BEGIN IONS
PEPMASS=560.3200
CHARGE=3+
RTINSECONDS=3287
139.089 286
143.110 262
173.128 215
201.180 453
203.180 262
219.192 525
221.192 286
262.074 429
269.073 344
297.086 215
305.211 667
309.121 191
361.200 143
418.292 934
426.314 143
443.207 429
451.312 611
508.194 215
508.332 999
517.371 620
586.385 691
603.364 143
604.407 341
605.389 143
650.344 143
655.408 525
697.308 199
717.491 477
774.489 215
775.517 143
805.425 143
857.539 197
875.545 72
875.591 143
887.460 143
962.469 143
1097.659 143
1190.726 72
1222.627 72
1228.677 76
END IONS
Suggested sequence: [iTRAQ8plex]-LVSLGTC[Methylthio]FGK[iTRAQ8plex] 99%
Modified residues: an iTRAQ 8-plex tag on the N-terminus, methylthio (MMTS) blocking on C7 and an iTRAQ 8-plex tag on K10
Formula: C61[13C]14H127N17[15N]2O19S2
Precursor mass error: -1.5 ppm
Cleavages seen: 9 of 9
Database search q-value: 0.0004
Protein: 60S ribosome subunit biogenesis protein NIP7 homolog (NIP7, Q9Y221)
Taxon: Homo sapiens
Marked peaks: {"y1": 451.312, "y2": 508.332, "y3": 655.408, "y6": 962.469, "b1": 418.292, "b2": 517.371, "b3": 604.407, "b4": 717.491, "b5": 774.489, "b6": 875.545, "b3-H2O": 586.385, "b6-H2O": 857.539, "intact tag": 305.211}

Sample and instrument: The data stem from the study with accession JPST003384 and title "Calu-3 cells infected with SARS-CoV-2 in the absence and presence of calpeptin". The specimen is from Homo sapiens. Recorded for this sample: strain: Calu-3; material: cells. Digestion: trypsin. The spectra were recorded on TripleTOF 5600.